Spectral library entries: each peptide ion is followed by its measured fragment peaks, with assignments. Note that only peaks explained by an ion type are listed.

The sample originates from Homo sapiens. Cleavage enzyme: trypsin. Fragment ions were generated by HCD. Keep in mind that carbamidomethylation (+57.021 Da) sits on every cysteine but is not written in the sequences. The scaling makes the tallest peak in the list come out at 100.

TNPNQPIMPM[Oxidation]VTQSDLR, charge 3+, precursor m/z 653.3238
158.093 7 y1-NH3
175.120 15 y1
183.150 24 int PI-CO
211.146 30 int PI
212.104 24 int NP
216.099 23 b2
245.097 34 int PM[Oxidation]
288.204 86 y2
340.163 66 int PNQ
342.186 6 int PIM
344.165 7 int PM[Oxidation]V
490.264 6 y4
499.769 20 y9-CH4SO²⁺
531.768 100 y9²⁺
538.230 15 b5-NH3
550.302 15 int PNQPI
555.255 38 b5
597.286 16 y10²⁺
618.320 26 y5
681.342 18 int PNQPIM
701.361 5 y6-H2O
719.371 71 y6
765.394 14 b7
818.443 56 y7
896.431 13 b8
901.474 13 y8-CH4SO
965.471 14 y8
998.529 45 y9-CH4SO
1062.523 53 y9
1403.708 6 y12
Confidence in the match: confident, 99%

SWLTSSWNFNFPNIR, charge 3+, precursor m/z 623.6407
120.081 65 Imm-F
159.091 35 Imm-W
175.118 19 y1
212.103 6 int PN
215.140 6 int LT
234.123 5 int NF-CO
246.123 47 a2
250.152 5 y4²⁺
256.107 5 b2-H2O
262.118 7 int NF
274.117 70 b2
387.203 7 b3
499.297 100 y4
646.365 50 y5
743.382 6 y6-NH3
760.405 66 y6
907.476 37 y7
1004.499 7 y8-NH3
1021.513 14 y8
Confidence in the match: confident, 98%

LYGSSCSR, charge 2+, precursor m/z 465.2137
133.044 2 Imm-C(cam)
136.076 62 Imm-Y
175.120 5 y1
221.093 1 int YG
248.072 1 int SC
249.161 47 a2
277.156 7 b2
408.670 1 y7²⁺
422.186 1 y3
509.217 5 y4
596.248 10 y5
635.257 6 y6-H2O
636.246 4 y6-NH3
653.270 100 y6
816.335 30 y7
Confidence in the match: confident, 99%

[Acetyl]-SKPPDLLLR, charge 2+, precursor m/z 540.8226
175.118 6 y1
240.133 7 b2-H2O
258.144 2 b2
310.138 2 int PPD
326.170 1 int PDL
337.185 10 b3-H2O
355.196 3 b3
363.727 10 y6²⁺
401.285 2 y3
412.254 71 y7²⁺
423.222 1 int PPDL
476.301 5 y8²⁺
514.369 16 y4
532.314 1 precursor-NH3²⁺
536.306 2 int PPDLL
629.395 7 y5
649.389 2 int PPDLLL
709.416 1 y6-NH3
726.447 46 y6
805.484 1 y7-H2O
806.474 3 y7-NH3
823.500 100 y7
Confidence in the match: confident, 99%